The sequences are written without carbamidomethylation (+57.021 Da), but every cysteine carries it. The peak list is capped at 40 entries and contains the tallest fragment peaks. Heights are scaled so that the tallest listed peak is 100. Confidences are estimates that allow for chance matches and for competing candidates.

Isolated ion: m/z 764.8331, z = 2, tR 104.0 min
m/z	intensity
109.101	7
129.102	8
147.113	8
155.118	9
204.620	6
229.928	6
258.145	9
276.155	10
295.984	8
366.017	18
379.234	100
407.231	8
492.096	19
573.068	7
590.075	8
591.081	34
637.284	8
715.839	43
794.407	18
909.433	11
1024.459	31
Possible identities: {"[Gln->pyro-Glu]-QLS[Phospho]IDDFENKEK": 0.90}
Modified residues: cyclisation to pyroglutamate on the N-terminus and phosphorylation on S3
Monoisotopic mass: 1527.6494 Da
Error: +1.5 ppm
Intensity explained: 41%
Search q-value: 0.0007
Protein match: Flocculation protein FLO11 (tsct-2, A0A7R9SUI8)
Taxon: Caenorhabditis elegans
Measured neutral mass: 1527.652 Da
Residues whose order the peaks leave open: Q1-I4, F7-K10
Labelled peaks: y(1) = 147.11; y(2) = 276.16; y(6) = 794.41; y(7) = 909.43; y(8) = 1024.46; y(1)-H2O = 129.10; y(2)-H2O = 258.15; b(4)-H3PO4 = 407.23; b(6)-H3PO4 = 637.28; prec-H3PO4(2+) = 715.84

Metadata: The specimen is from Caenorhabditis elegans. Experimental condition: material: whole animals, neuronal proteins labelled by TurboID; genotype: pan-neuronal pkc-1(A160E) gain of function; pan-neuronal TurboID; time: young adult; extract: streptavidin-enriched proteins, phosphopeptides. Digested with trypsin. Precursors were fragmented using HCD; instrument: Q Exactive HF.